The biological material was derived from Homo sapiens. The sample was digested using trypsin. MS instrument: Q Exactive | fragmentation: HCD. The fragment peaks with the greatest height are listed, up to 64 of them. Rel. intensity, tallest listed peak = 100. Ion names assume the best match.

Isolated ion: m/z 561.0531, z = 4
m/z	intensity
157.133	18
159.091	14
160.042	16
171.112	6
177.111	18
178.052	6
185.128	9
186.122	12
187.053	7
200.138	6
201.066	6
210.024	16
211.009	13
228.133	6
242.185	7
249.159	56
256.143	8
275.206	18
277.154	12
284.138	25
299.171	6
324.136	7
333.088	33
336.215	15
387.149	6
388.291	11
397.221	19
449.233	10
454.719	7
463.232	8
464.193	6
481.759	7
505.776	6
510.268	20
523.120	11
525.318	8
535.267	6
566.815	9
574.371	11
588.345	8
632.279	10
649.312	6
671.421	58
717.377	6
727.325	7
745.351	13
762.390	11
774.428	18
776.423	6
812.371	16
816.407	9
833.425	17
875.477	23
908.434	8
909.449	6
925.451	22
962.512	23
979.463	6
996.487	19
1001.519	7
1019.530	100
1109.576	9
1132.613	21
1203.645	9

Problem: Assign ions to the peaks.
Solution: y2 275.206, y3 388.291, y4 574.371, y5 671.421, y5 2+ 336.215, y6 774.428, y7 875.477, y8 962.512, y8 2+ 481.759, y9 1019.530, y9 2+ 510.268, y10 1132.613, y10 2+ 566.815, y11 1203.645, b2 277.154, b7 925.451, b7 2+ 463.232, b9 1109.576, y9-H2O 1001.519, b7-NH3 908.434, b7-NH3 2+ 454.719, a2 249.159, internal LA-CO 157.133, internal IG 171.112, internal LA 185.128, internal GK 186.122, internal NL-CO 200.138, internal NL 228.133, internal LK 242.185, internal PW-CO 256.143, internal PW 284.138, internal NLA 299.171, internal CPW 387.149, internal PWL 397.221, internal WYN 464.193, internal PWLK 525.318, internal YGKW 535.267, immonium W 159.091

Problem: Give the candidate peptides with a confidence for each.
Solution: IYGKWYNLAIGSTCPWLKK 98%

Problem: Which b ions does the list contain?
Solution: b2, b7 and b9.

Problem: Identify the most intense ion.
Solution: Ion y9 is the peak at m/z 1019.530: the last 9 residues (GSTCPWLKK), charge 1+.

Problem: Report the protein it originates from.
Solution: Protein AMBP (AMBP, P02760), residues 40 to 58.